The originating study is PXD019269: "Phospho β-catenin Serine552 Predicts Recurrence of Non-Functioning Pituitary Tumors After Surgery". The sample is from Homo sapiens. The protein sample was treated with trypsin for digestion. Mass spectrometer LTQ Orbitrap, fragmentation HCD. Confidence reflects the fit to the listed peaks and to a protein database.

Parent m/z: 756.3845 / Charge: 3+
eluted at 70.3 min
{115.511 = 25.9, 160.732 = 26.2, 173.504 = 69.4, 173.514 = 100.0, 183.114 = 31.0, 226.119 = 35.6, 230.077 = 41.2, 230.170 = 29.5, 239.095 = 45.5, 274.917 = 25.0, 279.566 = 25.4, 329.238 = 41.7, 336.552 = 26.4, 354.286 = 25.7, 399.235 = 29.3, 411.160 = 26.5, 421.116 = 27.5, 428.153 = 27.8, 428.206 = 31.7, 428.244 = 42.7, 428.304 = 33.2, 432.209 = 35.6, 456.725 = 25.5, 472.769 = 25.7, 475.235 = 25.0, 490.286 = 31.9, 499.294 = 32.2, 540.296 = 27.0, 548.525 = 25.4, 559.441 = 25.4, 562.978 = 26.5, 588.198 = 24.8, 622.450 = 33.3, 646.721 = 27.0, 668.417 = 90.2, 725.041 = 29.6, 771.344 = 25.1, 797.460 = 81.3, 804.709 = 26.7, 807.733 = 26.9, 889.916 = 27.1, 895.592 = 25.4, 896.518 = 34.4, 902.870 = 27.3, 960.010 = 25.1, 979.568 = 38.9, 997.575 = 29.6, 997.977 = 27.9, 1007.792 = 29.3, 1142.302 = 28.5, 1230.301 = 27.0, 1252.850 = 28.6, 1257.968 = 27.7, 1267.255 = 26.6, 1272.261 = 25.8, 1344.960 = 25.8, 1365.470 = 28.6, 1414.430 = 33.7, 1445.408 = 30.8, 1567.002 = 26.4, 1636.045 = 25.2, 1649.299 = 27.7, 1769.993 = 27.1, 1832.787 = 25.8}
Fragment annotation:
m/z 230.17: whole tag
m/z 329.24: b1+
m/z 432.21: y4+
m/z 668.42: b4+
m/z 797.46: b5+
m/z 979.57: b7-H2O+
m/z 997.58: b7+
Match: [+229.1629]-VPEIEVTVEGPNNNNPQTS
Reliability: 90%
Other contenders: n/a
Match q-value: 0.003 | Precursor neutral mass: 2266.132 Da | Specificity: one end was not made by the enzyme | Order not fixed by the main ion series: P2-I4, V6-T7, V8-N15, P16-S19